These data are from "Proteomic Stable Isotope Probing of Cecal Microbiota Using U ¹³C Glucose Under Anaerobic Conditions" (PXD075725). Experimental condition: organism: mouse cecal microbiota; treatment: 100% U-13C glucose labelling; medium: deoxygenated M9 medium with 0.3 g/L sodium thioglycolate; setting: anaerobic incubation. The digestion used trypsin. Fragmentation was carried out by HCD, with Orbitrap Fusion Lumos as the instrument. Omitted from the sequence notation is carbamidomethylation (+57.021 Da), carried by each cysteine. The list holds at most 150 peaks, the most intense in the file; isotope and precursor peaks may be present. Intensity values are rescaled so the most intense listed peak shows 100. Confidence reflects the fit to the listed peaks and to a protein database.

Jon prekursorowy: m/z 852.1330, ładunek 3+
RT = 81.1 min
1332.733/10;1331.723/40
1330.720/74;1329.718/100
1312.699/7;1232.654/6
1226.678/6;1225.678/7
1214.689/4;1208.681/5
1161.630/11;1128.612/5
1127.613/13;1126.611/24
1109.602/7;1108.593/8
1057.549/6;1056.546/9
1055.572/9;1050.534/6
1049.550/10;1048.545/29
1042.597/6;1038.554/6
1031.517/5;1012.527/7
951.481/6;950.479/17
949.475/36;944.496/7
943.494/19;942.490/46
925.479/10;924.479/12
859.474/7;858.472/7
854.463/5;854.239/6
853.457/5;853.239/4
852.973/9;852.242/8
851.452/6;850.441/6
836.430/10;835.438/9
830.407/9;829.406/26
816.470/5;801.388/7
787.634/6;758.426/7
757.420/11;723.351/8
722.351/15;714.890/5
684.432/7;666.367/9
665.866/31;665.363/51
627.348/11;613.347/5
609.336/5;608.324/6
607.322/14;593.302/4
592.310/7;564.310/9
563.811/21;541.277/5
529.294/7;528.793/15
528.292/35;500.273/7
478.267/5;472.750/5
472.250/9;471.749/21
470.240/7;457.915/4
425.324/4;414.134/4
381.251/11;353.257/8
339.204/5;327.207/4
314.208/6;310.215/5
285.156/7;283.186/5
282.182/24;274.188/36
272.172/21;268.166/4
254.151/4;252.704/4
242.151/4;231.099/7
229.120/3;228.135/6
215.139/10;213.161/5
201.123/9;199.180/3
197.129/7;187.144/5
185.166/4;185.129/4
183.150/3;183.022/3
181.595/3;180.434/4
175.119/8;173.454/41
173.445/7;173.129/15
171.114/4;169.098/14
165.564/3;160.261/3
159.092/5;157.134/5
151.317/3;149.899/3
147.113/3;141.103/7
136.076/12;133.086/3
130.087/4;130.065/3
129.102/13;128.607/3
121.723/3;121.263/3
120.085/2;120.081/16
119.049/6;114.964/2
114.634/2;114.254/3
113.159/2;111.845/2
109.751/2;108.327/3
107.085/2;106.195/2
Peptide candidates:
- QGVQTISDLIAVPALVNLDFADVR: 99%
Mods: none; Formula: C114H188N30O36; Calculated mass: 2553.3803 Da; Error: -1.2 ppm; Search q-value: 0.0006; Measured neutral mass: 2553.377 Da; Residues whose order the peaks leave open: Q1-V3, Q4-I6, S7-D8, F20-D22
What each peak is: immonium F (120.08); internal PA-CO (141.10); internal IA-CO (157.13); internal PA (169.10); internal AV (171.11); internal IS-CO (173.13); y1+ (175.12); internal IA (185.13); internal LV-CO (185.17); internal TI-CO (187.14); internal VP (197.13); internal IS (201.12); internal LV (213.16); internal TI (215.14); internal VQ (228.14); internal DL (229.12); internal AVP (268.17); y2+ (274.19); internal PAL (282.18); internal PAL isotope (283.19); b3+ (285.16); internal AVPA (339.20); internal IAVP (381.25); y5+ (607.32); y5+ isotope (608.32); b6-H2O+ (609.34); b6+ (627.35); y12++ (665.36); y12++ isotope (665.87); y12++ 2nd isotope (666.37); y13++ (714.89); y6+ (722.35); y6+ isotope (723.35); y21+++ (757.42); b8+ (829.41); b8+ isotope (830.41); y7+ (835.44); b9-H2O+ (924.48); b9-H2O+ isotope (925.48); b9+ (942.49); b9+ isotope (943.49); b9+ 2nd isotope (944.50); y8+ (949.48); y8+ isotope (950.48); y8+ 2nd isotope (951.48); y9-NH3+ (1031.52); b10-NH3+ (1038.55); y9+ (1048.55); y9+ isotope (1049.55); b10+ (1055.57); b11-H2O+ (1108.59); b11-H2O+ isotope (1109.60); b11+ (1126.61); b11+ isotope (1127.61); b11+ 2nd isotope (1128.61); y10+ (1161.63); b12+ (1225.68); b12+ isotope (1226.68); y11+ (1232.65); y12-NH3+ (1312.70); y12+ (1329.72); y12+ isotope (1330.72); y12+ 2nd isotope (1331.72); y12+ 3rd isotope (1332.73)